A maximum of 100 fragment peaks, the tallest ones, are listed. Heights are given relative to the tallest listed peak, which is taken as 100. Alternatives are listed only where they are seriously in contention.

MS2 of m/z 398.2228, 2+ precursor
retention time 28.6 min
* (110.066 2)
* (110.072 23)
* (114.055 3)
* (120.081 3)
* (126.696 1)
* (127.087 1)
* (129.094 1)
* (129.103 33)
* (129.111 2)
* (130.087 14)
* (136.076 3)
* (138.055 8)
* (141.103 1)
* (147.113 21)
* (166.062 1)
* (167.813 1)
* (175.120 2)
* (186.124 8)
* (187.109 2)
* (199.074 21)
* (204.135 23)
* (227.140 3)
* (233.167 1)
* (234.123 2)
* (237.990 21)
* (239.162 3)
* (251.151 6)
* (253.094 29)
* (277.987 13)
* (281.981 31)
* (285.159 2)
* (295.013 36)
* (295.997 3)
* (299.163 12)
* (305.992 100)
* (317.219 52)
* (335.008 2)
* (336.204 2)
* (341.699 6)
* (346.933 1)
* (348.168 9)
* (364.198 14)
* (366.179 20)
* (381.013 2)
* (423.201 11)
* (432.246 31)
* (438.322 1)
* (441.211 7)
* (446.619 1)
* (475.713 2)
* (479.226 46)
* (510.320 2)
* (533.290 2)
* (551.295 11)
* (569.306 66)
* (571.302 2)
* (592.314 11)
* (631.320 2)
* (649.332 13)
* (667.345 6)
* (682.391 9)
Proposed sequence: [+42.0106]-AIHDLGK
How sure: 99%
Elemental formula: C35H58N10O11
Monoisotopic mass: 794.4287 Da
Intensity explained: 60%
Source protein: Protein HTATIP2 (HTATIP2, Q9BUP3)
Protein's organism: Homo sapiens
Observed mass: 794.431 Da
Order not shown by the fragments: none
Ion assignments:
147.113 y1
204.135 y2
317.219 y3
432.246 y4
569.306 y5
285.159 y5²⁺
682.391 y6
341.699 y6²⁺
114.055 b1
227.140 b2
364.198 b3
479.226 b4
592.314 b5
649.332 b6
129.103 y1-H2O
130.087 y1-NH3
186.124 y2-H2O
187.109 y2-NH3
551.295 y5-H2O
631.320 b6-H2O
336.204 a3
251.151 internal IH
253.094 internal HD
366.179 internal IHD
423.201 internal HDLG
110.072 Imm-H

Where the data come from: The sample was prepared from Homo sapiens. The protease used was trypsin. Fragmentation mode: HCD.